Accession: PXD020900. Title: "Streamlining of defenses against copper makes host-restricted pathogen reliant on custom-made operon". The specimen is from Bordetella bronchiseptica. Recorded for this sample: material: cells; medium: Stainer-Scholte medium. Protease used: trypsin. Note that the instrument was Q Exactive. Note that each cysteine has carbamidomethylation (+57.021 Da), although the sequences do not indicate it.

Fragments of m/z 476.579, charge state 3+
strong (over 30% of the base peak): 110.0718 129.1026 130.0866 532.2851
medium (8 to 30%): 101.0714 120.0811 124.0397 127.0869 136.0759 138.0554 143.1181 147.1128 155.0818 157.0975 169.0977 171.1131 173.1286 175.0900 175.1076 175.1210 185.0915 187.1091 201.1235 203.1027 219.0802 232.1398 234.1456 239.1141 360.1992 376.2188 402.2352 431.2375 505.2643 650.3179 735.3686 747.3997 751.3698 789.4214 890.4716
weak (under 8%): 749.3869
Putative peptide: VDSVHTSGITAQGR
ID confidence: 98%
Modifications: none
Formula: C58H98N20O22
Matched intensity: 34%
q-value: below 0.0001
Source protein: PF04412 family protein (L490_3979, A0ABR4RB51)
Location: 41-54
Organism: Bordetella bronchiseptica
Order not shown by the fragments: V1-H5, S7-I9
Assigned peaks:
ion	m/z
imm(Q)	101.07
imm(H)	110.07
y1	175.12
a2	187.11
y2	232.14
y3	360.20
y4	431.24
y10-H2O²⁺	505.26
y5	532.29
y8	789.42
y9	890.47